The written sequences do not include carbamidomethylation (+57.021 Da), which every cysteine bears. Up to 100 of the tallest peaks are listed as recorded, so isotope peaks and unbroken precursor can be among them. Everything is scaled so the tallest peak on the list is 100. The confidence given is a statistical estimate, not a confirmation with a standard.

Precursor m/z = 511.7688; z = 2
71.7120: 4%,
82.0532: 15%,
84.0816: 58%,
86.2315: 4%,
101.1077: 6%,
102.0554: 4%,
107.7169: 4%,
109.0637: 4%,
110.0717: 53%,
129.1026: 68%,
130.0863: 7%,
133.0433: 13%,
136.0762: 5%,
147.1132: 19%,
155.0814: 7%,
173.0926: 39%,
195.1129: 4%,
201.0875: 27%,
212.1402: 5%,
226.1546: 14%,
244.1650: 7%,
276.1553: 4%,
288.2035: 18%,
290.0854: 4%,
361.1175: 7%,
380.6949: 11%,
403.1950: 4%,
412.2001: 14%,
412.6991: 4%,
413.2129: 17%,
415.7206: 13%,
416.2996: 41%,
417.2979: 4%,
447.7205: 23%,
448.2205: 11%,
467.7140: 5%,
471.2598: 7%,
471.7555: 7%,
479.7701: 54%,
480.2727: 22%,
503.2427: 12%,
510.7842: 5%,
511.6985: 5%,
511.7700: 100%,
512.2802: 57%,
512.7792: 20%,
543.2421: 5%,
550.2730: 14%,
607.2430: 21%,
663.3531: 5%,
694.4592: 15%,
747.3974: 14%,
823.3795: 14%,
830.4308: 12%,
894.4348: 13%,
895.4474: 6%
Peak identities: 147.1132 is y1 +K; 416.2996 is y3 +IR; 747.3974 is y6 +ESD; 894.4348 is y7 +M[+15.9949]; 447.7205 is y7(2+); 607.2430 is b5; 129.1026 is y1-18; 130.0863 is y1-17; 415.7206 is y7-64(2+); 212.1402 is b2-64; 543.2421 is b5-64; 101.1077 is a1; 479.7701 is precursor-64(2+); 511.7700 is precursor(2+); 84.0816 is K-17 immonium; 102.0554 is E immonium; 448.2205 is y7(2+) isotope; 480.2727 is precursor-64(2+) isotope
Shortlist: {"KM[+15.9949]ESDIRK": 0.98}
PTMs: oxidation on M2
Molecular formula: C41H75N13O15S
Precursor error: +0.4 ppm
Cleavages seen: 4 of 7
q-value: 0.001
Measured neutral mass: 1021.523 Da
Order not shown by the fragments: E3-D5, I6-R7

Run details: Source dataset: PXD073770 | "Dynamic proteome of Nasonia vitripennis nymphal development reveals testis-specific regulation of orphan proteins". The sample was obtained from Nasonia vitripennis. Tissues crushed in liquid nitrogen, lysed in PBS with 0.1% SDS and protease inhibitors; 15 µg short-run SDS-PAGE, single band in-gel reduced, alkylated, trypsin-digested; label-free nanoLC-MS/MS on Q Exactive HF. The proteins had been digested by trypsin. Mass spectrometer: Q Exactive HF.